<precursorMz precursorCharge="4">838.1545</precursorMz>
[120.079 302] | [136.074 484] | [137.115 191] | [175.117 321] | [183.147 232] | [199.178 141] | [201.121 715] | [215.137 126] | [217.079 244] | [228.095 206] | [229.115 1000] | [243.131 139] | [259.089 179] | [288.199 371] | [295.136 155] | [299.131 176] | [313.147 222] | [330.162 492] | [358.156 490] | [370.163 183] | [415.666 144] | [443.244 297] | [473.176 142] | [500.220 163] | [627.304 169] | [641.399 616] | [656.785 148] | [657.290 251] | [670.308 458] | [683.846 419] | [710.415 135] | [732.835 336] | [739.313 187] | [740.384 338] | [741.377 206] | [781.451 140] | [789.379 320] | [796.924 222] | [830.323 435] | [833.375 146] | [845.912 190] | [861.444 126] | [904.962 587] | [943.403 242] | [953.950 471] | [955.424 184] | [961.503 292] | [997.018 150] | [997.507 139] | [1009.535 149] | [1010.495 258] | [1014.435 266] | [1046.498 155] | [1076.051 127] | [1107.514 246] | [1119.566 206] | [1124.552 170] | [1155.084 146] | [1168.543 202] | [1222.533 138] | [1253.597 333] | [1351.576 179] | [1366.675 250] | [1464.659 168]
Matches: {"VEEPSQC(+57.02)LASGTAISELIIEDNNAS(+79.97)PQKLR": "very strong"}
Elemental formula: C137H230N39O54PS | Precursor error: -0.6 ppm | Matched intensity: 77% | Source protein: Telomere-associated protein RIF1 (RIF1, Q5UIP0) | Protein's organism: Homo sapiens | Measured neutral mass: 3348.589 Da
What each peak is: 229.12 b2, 201.12 a2, 641.40 y5, 904.96 y16-H3PO4²⁺, 330.16 a3, 358.16 b3, 953.95 y16²⁺, 830.32 b7, 683.85 y12-H3PO4²⁺, 288.20 y2, 740.38 y13-H3PO4²⁺, 732.84 y12²⁺, 1253.60 y11-H3PO4, 175.12 y1, 789.38 y13²⁺, 443.24 int. ISEL, 961.50 y17-H3PO4²⁺, 1014.44 b9, 1010.50 y17²⁺, 657.29 int. PSQC(+57.02)LA, 1366.68 y12-H3PO4, 1107.51 y9, 217.08 int. SE, 943.40 b8, 313.15 int. PSQ, 796.92 y14-H3PO4²⁺, 1119.57 y21-H3PO4²⁺, 1168.54 y21²⁺, 845.91 y14²⁺, 259.09 int. EE, 1351.58 y11, 1124.55 y10-H3PO4, 627.30 y11-H3PO4²⁺, 1464.66 y12, 295.14 int. PSQ-H2O, 997.02 y18-H3PO4²⁺, 1009.54 y9-H3PO4, 1155.08 y22-H3PO4²⁺, 473.18 int. PSQC(+57.02), 781.45 y7-H3PO4, 997.51 y18-H3PO4²⁺+i, 243.13 int. EL, 1222.53 y10, 710.42 y6-H3PO4, 1076.05 y20-H3PO4²⁺, 215.14 int. EL-CO

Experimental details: Sample from Homo sapiens. Instrument for these spectra: Orbitrap Fusion.